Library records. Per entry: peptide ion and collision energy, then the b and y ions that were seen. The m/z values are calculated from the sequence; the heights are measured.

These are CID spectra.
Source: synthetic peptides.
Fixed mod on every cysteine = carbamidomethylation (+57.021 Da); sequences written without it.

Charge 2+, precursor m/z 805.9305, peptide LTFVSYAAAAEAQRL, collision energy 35
288.20	6	y2
362.21	1	b3
416.26	8	y3
461.28	3	b4
487.30	22	y4
548.31	2	b5
616.34	35	y5
687.38	33	y6
698.86	5	y13^2+
711.37	4	b6
740.38	100	b14^2+
749.39	2	y14^2+
758.42	26	y7
782.41	7	b7
829.45	23	y8
853.45	7	b8
900.49	18	y9
924.48	11	b9
995.52	14	b10
1063.55	10	y10
1124.56	12	b11
1150.59	15	y11
1195.60	7	b12
1249.65	3	y12
1323.66	8	b13

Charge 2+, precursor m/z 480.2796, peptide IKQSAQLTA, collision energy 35
191.10	31	y2
229.14	3	b4^2+
242.19	29	b2
304.19	21	y3
370.24	17	b3
385.23	8	b7^2+
423.74	13	y8^2+
432.25	31	y4
435.76	100	b8^2+
457.28	22	b4
503.28	10	y5
528.31	38	b5
590.31	6	y6
656.37	51	b6
718.37	34	y7
769.46	67	b7
846.47	8	y8
870.50	4	b8

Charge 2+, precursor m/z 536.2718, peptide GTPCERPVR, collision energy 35
175.12	7	y1
264.17	3	y4^2+
371.24	9	y3
408.71	1	y6^2+
449.22	29	b8^2+
457.24	23	y7^2+
507.76	5	y8^2+
527.34	100	y4
545.20	1	b5
656.38	2	y5
701.30	7	b6
816.41	4	y6
897.42	10	b8
913.47	2	y7

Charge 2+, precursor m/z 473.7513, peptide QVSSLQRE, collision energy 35
228.13	20	b2
304.16	70	y2
360.19	70	y6^2+
400.22	20	b7^2+
432.22	100	y3
545.30	40	y4
632.34	30	y5
719.37	80	y6

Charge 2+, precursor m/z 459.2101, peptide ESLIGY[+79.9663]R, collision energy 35
175.12	2	y1
217.08	2	b2
294.63	4	y4^2+
330.17	4	b3
351.17	4	y5^2+
418.15	5	y2
443.25	7	b4
475.17	100	y3
588.25	21	y4
701.34	7	y5

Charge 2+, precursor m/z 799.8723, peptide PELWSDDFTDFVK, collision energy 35
227.10	6	b2
246.18	1	y2
340.19	26	b3
393.25	7	y3
508.28	6	y4
526.27	14	b4
609.32	8	y5
613.30	6	b5
630.28	2	y10^2+
686.82	4	y11^2+
728.33	13	b6
756.39	20	y6
843.35	8	b7
871.42	24	y7
986.45	28	y8
990.42	3	b8
1073.48	100	y9
1091.47	2	b9
1206.49	13	b10
1259.56	66	y10
1353.56	4	b11
1372.64	48	y11
1452.63	6	b12
1501.68	5	y12

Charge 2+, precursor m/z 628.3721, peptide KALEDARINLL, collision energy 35
200.14	7	b2
245.19	5	y2
279.15	2	b5^2+
313.22	6	b3
314.71	1	y5^2+
359.23	3	y3
392.72	3	b7^2+
407.74	2	y7^2+
442.27	10	b4
449.26	5	b8^2+
472.31	6	y4
506.28	52	b9^2+
528.81	3	y9^2+
557.29	48	b5
562.82	100	b10^2+
564.32	11	y10^2+
699.45	80	y6
784.43	13	b7
814.48	48	y7
897.52	13	b8
943.52	43	y8
1011.56	11	b9
1056.60	64	y9
1124.64	4	b10
1127.64	73	y10